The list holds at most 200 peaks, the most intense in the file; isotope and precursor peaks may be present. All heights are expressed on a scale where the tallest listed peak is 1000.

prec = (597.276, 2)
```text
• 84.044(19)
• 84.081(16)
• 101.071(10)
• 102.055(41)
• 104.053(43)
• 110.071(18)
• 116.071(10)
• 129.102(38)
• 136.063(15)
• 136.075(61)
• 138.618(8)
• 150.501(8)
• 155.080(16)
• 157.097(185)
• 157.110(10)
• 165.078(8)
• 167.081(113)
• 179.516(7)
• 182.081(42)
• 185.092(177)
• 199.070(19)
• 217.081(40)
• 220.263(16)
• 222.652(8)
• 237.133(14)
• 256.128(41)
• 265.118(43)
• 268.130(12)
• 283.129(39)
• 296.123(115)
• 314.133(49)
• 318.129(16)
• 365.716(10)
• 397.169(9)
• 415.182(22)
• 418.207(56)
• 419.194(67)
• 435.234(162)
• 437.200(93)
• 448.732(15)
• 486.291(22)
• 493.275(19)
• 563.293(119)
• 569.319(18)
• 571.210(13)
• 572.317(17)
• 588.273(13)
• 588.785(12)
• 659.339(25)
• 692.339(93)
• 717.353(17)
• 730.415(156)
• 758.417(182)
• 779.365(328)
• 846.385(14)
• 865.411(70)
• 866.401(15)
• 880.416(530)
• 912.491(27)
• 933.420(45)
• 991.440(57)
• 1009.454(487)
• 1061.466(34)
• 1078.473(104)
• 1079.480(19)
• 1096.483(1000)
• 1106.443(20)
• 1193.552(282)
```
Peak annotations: {"182.081": "y1 +Y", "435.234": "y3 +PR", "563.293": "y4 +Q", "692.339": "y5 +E", "779.365": "y6 +S", "880.416": "y7 +T", "1009.454": "y8 +E", "1096.483": "y9 +S", "185.092": "b2 +PS", "314.133": "b3 +E", "415.182": "b4 +T", "418.207": "y3-NH3", "991.440": "y8-H2O", "1078.473": "y9-H2O", "167.081": "b2-H2O", "296.123": "b3-H2O", "397.169": "b4-H2O", "157.097": "a2", "588.273": "precursor-H2O^2", "199.070": "internal-SE-H2O", "217.081": "internal-SE", "318.129": "internal-SET", "84.044": "imm E-H2O", "101.071": "imm Q", "102.055": "imm E", "136.075": "imm Y", "1079.480": "y9-H2O+i"}
Best hit: PSETSEQPRY, 99%
PTMs: none; Formula: C50H76N14O20; From protein: Phosphatidylinositol 4-phosphate 5-kinase type-1 gamma (PIP5K1C, O60331); Neutral mass: 1192.537 Da

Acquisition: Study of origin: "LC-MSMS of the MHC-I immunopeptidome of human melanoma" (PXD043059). The origin of the sample is Homo sapiens. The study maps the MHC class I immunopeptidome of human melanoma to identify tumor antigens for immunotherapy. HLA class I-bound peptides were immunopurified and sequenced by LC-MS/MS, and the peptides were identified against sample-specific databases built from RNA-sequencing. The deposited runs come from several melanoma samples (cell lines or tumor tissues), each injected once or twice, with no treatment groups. The sample: extract: MHC class I immunoprecipitated peptides. There was no protease digestion in this experiment. The experiment used orbitrap as its mass spectrometer.